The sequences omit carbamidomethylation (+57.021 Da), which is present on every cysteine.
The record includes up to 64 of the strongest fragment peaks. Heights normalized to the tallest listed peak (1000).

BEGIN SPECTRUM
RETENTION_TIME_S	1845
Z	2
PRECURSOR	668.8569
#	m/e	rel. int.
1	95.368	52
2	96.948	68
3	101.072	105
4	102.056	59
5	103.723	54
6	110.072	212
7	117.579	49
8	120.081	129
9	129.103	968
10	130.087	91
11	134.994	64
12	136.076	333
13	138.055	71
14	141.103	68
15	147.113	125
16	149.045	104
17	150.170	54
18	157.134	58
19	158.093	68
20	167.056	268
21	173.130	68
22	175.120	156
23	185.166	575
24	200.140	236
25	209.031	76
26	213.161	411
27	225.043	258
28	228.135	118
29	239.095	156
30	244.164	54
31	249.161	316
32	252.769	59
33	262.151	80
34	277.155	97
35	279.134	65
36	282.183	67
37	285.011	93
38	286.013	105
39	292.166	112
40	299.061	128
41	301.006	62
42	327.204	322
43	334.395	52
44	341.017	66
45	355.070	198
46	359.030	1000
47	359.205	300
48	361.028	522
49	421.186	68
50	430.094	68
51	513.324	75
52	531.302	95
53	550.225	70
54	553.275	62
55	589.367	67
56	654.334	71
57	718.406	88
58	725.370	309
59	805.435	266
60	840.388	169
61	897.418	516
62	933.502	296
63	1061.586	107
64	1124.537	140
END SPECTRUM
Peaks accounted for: 110.072 -> H immonium; 158.093 -> y1-NH3; 175.120 -> y1; 185.166 -> a2; 213.161 -> b2; 262.151 -> y2; 327.204 -> b3; 359.205 -> y3; 553.275 -> y5; 654.334 -> y6; 725.370 -> y7; 840.388 -> y8; 897.418 -> y9; 1124.537 -> y11
Peptide call: LVNLGN(deam)ATGHPSR [99%]
Modifications: deamidation on N6; Calculated monoisotopic mass: 1335.6895 Da; Mass error: +7.3 ppm; Explained intensity: 30%; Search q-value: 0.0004; Source protein: Adenosylhomocysteinase (ahcY, Q1PUP9); Position in protein: 371-383; Residues whose order the peaks leave open: L1-V2, G9-H10

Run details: Species listed for the study: Candidatus Kuenenia stuttgartensis and Candidatus Brocadia sapporoensis. The sample: material: enrichment culture biomass. The digesting enzyme was trypsin. Instrument used: Q Exactive. Fragmentation used: HCD.